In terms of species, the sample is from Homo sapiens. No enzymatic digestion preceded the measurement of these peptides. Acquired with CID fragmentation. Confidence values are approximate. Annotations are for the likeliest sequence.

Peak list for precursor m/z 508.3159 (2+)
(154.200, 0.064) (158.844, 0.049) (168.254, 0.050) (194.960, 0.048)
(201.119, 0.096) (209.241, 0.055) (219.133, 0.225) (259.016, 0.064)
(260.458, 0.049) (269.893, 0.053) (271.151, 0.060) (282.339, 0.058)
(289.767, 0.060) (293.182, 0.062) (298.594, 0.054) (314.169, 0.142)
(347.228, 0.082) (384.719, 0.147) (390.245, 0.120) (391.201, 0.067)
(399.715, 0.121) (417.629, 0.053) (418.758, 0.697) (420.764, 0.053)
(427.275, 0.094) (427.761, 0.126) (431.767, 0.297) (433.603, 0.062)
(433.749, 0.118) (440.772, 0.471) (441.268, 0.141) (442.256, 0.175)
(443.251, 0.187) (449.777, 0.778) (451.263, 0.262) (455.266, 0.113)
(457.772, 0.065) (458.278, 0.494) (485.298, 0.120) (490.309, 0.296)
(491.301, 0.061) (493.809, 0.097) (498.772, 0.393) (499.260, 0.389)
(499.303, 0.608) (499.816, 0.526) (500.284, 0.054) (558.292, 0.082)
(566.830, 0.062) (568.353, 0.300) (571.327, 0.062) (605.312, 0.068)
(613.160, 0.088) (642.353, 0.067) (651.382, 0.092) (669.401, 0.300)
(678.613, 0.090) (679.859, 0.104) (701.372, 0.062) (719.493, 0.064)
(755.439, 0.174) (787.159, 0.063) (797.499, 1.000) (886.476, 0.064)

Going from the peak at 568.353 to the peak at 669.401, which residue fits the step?
A gap of 101.048 fits threonine (T), residue mass 101.048.

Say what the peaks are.
797.499 (b7) | 449.777 (b8^2+) | 499.303 (precursor-H2O^2+) | 440.772 (b8-H2O^2+) | 568.353 (b5) | 669.401 (b6) | 219.133 (y2) | 441.268 (b8-NH3^2+) | 390.245 (b7-H2O^2+) | 455.266 (b4) | 427.275 (a4) | 651.382 (b6-H2O) | 347.228 (y3) | 271.151 (b2)

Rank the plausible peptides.
1. NRLALTKTV [0.99]

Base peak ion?
Assignment for m/z 797.499: b7, i.e. the first 7 residues (NRLALTK), charge 1+.

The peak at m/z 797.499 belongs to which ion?
The m/z 797.499 peak is b7, meaning the first 7 residues (NRLALTK), charge 1+.

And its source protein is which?
Histone acetyltransferase KAT8 (KAT8, Q9H7Z6), residues 107 to 115.

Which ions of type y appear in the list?
y2 and y3.